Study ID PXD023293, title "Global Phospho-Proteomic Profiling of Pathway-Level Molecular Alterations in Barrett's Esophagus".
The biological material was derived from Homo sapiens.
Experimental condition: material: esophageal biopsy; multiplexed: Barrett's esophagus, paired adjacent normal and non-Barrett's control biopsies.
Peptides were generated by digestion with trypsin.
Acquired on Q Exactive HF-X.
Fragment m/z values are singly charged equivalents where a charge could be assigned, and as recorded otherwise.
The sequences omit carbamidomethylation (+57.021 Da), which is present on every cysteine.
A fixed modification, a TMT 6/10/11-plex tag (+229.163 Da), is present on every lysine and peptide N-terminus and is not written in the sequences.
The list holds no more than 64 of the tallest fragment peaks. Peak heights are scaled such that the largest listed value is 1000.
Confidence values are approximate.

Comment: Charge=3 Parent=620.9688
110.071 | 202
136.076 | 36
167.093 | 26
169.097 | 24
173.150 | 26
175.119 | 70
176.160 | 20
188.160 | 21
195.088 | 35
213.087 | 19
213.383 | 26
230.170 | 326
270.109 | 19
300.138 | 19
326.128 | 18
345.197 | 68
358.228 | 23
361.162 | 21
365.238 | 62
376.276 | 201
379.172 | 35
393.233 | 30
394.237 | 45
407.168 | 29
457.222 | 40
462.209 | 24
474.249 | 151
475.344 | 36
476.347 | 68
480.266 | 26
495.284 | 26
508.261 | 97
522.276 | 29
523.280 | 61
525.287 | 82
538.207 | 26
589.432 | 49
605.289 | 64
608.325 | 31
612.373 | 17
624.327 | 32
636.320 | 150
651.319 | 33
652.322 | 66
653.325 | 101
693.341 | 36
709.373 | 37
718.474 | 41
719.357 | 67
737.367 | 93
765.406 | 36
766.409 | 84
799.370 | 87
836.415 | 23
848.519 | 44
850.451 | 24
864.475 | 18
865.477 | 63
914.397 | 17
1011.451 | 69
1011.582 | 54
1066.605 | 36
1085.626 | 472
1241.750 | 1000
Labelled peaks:
175.119: y_1
474.249: y_4
605.289: y_5
799.370: y_7
914.397: y_8
1011.451: y_9
345.197: b_1
508.261: b_2
636.320: b_3
737.367: b_4
850.451: b_5
457.222: y_4-NH3
719.357: b_4-H2O
480.266: a_2
608.325: a_3
709.373: a_4
270.109: internal PDG
300.138: internal MPA
326.128: internal GHM
407.168: internal PDGH
538.207: internal PDGHM
110.071: imm(H)
136.076: imm(Y)
230.170: cleaved tag
Proposed peptide: DYQTLPDGHMPAMR
Probability: 0.99
Modified residues: only the fixed ones | Mass error: -0.8 ppm | Matched intensity: 36% | Backbone bonds with an ion: 10 of 13 | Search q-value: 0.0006 | From protein: Actin-binding LIM protein 1 (ABLIM1, O14639) | Organism: Homo sapiens | Precursor neutral mass: 1859.885 Da